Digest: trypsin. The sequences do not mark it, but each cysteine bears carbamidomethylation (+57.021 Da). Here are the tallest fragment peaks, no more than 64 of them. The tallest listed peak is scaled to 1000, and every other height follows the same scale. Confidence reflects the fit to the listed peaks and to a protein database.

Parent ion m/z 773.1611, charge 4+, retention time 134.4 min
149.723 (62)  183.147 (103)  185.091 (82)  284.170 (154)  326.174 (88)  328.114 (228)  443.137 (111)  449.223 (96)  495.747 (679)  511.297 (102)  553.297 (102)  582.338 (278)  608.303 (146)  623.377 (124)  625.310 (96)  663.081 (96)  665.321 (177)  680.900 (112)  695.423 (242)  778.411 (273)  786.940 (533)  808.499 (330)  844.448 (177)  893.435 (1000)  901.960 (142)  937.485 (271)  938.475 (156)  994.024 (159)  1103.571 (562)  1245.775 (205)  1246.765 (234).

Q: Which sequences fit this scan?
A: HIDLEGLDPLLADDPDDPLNIIIANIHK (secure)

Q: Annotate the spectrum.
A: y2 at 284.17, internal DDP at 328.11, internal DDPD at 443.14, b9++ at 495.75, y4 at 511.30, y5 at 582.34, b5 at 608.30, y11++ at 623.38, b6 at 665.32, y12++ at 680.90, y6 at 695.42, b7 at 778.41, y14++ at 786.94, y7 at 808.50, y15++ at 844.45, b8 at 893.44, y16++ at 901.96, y17++ at 937.49, y18++ at 994.02, b10 at 1103.57, y11 at 1245.78